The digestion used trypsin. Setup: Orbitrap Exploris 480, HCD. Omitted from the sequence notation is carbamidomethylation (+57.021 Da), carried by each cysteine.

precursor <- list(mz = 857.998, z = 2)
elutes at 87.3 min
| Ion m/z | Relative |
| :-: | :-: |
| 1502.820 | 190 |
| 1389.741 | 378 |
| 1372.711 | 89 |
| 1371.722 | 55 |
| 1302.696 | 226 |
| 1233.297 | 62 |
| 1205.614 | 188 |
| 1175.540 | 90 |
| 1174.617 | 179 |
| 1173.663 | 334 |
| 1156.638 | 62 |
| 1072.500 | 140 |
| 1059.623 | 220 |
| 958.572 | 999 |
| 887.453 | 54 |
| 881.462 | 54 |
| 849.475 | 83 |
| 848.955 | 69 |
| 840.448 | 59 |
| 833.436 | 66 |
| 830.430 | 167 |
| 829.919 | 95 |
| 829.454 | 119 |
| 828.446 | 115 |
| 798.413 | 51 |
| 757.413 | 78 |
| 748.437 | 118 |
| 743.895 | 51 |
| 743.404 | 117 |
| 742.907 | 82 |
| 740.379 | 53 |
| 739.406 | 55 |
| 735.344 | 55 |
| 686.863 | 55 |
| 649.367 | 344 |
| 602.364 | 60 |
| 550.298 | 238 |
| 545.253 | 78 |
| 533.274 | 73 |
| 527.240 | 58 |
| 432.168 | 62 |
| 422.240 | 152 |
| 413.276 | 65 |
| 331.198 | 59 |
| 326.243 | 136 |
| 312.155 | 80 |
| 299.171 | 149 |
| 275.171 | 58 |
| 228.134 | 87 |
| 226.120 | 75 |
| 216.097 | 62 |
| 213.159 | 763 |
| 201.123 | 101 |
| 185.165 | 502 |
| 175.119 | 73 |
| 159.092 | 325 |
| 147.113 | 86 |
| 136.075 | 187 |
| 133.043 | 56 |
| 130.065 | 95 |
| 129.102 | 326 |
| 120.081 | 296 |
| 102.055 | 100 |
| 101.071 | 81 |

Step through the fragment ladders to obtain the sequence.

Precursor m/z 857.998 at 2+ works out to 1713.981 Da neutral mass.

y series, C-terminal residue first, counted from water plus a proton (19.018):
y1 147.113: +128.095 = K
y2 275.171: +128.058 = Q
y3 422.240: +147.069 = F
y4 550.298: +128.058 = Q
y5 649.367: +99.069 = V
y6 748.437: +99.070 = V
y8 958.572: +210.135 = possibly L/I + P (order not shown)
y9 1059.623: +101.051 = T
y10 1173.663: +114.040 = N
y11 1302.696: +129.033 = E
y12 1389.741: +87.045 = S
y13 1502.820: +113.079 = L/I
The gap from the last y ion to the whole peptide (MH+) is 212.17, which corresponds to possibly L/I + V (order not shown)

The b ladder begins at 1.007 (a proton) and is read from the N-terminus:
b2 213.159: +212.152 = possibly L/I + V (order not shown)
b3 326.243: +113.084 = L/I
b4 413.276: +87.033 = S
b(n) 757.413: +344.137 = a gap of unknown composition

That gives [212.152]LSENT[210.135]VVQFQK; these steps do not settle the rest. Mass does not tell L from I, so L stands for either.

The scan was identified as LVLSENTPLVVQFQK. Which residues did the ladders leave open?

- LV: calculated 212.152, observed 212.152
- PL: calculated 210.137, observed 210.135
The peptide's calculated mass is 1713.967 Da.

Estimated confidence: 90%
Fragment assignments:
101.071	Imm-Q
102.055	Imm-E
120.081	Imm-F
129.102	y1-H2O
147.113	y1
185.165	a2
201.123	int(LS)
213.159	b2
216.097	int(NT)
228.134	int(VQ)
275.171	y2
326.243	b3
413.276	b4
422.240	y3
533.274	y4-NH3
550.298	y4
649.367	y5
686.863	y12-NH3++
739.406	b7-H2O
740.379	b7-NH3
742.907	y13-H2O++
743.404	y13-NH3++
748.437	y6
757.413	b7
849.475	p-NH3++
958.572	y8
1059.623	y9
1156.638	y10-NH3
1173.663	y10
1302.696	y11
1371.722	y12-H2O
1372.711	y12-NH3
1389.741	y12
1502.820	y13